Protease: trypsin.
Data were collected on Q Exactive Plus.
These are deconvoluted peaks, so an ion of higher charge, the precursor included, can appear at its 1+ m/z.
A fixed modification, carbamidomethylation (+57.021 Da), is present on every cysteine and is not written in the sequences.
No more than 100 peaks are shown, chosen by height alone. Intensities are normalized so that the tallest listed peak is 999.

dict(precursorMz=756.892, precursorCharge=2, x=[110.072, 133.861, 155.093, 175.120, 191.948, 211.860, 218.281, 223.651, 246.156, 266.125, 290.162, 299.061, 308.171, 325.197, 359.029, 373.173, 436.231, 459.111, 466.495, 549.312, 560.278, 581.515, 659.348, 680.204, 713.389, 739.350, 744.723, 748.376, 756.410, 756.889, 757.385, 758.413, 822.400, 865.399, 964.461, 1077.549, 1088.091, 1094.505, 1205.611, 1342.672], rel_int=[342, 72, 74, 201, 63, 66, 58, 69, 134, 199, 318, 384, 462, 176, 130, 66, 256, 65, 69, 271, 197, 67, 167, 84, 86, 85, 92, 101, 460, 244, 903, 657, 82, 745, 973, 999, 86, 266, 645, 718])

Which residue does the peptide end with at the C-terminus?
Arginine, written R.

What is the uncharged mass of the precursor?
Applying (m/z − 1.00728) × 2 yields 1511.769 Da.

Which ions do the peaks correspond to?
imm. H at 110.072, y_1 at 175.120, y_2 at 246.156, internal HQ at 266.125, b_3-18 at 290.162, b_3 at 308.171, b_4 at 436.231, b_5 at 549.312, precursor-17^2 at 748.376, precursor^2 at 756.889, y_8 at 865.399, y_9 at 964.461, y_10 at 1077.549, y_11 at 1205.611, y_12 at 1342.672

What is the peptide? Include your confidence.
GLHQLVSNTETSAR (confidence 0.99)

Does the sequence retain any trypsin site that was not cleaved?
The peptide contains none.

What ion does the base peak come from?
m/z 1077.549 represents y_10, namely the last 10 residues (LVSNTETSAR), charge 1+.

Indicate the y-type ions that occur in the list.
y1, y2, y8, y9, y10, y11 and y12.